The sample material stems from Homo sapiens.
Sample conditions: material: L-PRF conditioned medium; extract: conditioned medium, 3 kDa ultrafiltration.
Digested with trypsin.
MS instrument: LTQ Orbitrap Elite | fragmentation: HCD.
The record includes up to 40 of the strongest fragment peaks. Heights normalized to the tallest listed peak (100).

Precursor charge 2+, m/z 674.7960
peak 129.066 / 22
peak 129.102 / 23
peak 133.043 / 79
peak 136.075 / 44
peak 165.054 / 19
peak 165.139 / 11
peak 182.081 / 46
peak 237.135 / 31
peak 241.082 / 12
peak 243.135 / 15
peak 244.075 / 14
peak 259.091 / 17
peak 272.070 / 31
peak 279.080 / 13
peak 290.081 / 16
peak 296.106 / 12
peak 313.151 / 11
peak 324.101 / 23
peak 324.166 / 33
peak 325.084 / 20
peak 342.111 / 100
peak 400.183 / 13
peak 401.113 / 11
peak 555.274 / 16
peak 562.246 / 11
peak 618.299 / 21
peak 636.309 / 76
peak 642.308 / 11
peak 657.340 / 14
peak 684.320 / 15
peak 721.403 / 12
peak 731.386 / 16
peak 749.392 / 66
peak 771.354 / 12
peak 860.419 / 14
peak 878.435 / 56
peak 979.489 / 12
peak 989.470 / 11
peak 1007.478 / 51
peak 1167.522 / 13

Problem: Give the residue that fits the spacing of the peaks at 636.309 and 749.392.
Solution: Peak-to-peak difference 113.083; matches leucine or isoleucine (L/I), residue mass 113.084.

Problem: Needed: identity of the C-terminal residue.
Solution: Tyrosine (Y)

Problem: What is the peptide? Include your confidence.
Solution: VHSPSGALEEC(cam)Y (near certain, 99%)

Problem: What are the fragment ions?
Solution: 129.066 [int GA] | 133.043 [immonium C(cam)] | 136.075 [immonium Y] | 182.081 [y(1)] | 237.135 [b(2)] | 241.082 [int EE-18] | 243.135 [int LE] | 259.091 [int EE] | 272.070 [int EC(cam)-18] | 290.081 [int EC(cam)] | 313.151 [int PSGA] | 324.101 [y(2)-18] | 324.166 [b(3)] | 342.111 [y(2)] | 555.274 [int PSGALE] | 618.299 [b(7)-18] | 636.309 [b(7)] | 721.403 [a(8)] | 731.386 [b(8)-18] | 749.392 [b(8)] | 860.419 [b(9)-18] | 878.435 [b(9)] | 979.489 [a(10)] | 989.470 [b(10)-18] | 1007.478 [b(10)]